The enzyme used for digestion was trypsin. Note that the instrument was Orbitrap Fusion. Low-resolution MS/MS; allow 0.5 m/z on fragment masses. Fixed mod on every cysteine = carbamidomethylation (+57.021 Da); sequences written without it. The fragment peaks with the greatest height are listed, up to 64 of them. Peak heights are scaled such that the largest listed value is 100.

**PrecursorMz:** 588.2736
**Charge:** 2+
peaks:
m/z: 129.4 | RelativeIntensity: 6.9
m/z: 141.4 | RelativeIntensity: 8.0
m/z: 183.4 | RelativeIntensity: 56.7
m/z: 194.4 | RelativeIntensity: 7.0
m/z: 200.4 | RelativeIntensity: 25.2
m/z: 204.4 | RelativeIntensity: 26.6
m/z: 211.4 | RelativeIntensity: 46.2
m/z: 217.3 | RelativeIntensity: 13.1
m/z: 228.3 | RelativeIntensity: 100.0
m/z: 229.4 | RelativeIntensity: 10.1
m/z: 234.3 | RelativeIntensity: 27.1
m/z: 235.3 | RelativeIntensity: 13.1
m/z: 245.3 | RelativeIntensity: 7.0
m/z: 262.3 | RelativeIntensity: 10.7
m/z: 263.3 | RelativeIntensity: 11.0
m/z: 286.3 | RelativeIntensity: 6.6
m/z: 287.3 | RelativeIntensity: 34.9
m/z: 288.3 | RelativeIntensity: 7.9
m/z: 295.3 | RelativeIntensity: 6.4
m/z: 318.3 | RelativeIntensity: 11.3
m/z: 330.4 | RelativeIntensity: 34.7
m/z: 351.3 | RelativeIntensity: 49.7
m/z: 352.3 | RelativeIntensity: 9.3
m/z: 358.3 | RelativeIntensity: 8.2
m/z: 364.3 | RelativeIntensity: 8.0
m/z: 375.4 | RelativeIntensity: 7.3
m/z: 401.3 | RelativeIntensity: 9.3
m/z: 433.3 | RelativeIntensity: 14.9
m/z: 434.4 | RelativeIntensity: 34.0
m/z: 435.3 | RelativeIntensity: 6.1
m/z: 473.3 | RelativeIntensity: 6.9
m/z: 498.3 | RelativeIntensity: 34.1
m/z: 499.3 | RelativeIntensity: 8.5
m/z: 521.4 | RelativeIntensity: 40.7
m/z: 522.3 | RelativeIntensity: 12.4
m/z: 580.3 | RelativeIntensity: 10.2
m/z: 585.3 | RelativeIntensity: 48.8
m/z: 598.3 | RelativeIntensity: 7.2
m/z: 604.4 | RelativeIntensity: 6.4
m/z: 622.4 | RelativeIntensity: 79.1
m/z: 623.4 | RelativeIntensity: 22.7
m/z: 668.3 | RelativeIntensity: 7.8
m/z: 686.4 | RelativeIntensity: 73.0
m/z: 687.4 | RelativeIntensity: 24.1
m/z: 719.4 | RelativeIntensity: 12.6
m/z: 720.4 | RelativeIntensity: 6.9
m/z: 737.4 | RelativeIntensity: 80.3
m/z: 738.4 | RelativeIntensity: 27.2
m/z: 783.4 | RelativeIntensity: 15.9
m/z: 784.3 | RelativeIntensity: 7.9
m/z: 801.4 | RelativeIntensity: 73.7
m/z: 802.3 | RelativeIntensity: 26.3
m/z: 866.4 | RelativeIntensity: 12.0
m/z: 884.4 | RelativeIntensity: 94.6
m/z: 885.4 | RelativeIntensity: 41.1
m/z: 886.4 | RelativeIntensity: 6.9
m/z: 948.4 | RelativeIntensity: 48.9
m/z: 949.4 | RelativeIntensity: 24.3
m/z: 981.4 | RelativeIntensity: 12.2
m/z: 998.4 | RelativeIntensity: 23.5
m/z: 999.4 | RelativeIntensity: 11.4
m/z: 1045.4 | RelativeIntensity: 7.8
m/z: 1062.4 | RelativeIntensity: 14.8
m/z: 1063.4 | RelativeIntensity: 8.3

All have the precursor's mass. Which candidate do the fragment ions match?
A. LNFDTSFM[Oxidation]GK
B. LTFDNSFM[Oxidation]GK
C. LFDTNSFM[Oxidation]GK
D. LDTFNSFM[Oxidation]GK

A
Match counts for b and y ions: 11 for A, 5 for B, 5 for C and 7 for D.

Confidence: secure, 99%
Fragment annotation:
129.4 y1-H2O
200.4 a2
204.4 y2
228.3 b2
351.3 y3
352.3 y3 13C
358.3 b3-NH3
375.4 b3
401.3 y7++
473.3 b4-NH3
498.3 y4
499.3 y4 13C
585.3 y5
668.3 y6-H2O
686.4 y6
687.4 y6 13C
783.4 y7-H2O
801.4 y7
802.3 y7 13C
948.4 y8
949.4 y8 13C
1045.4 y9-NH3
1062.4 y9
1063.4 y9 13C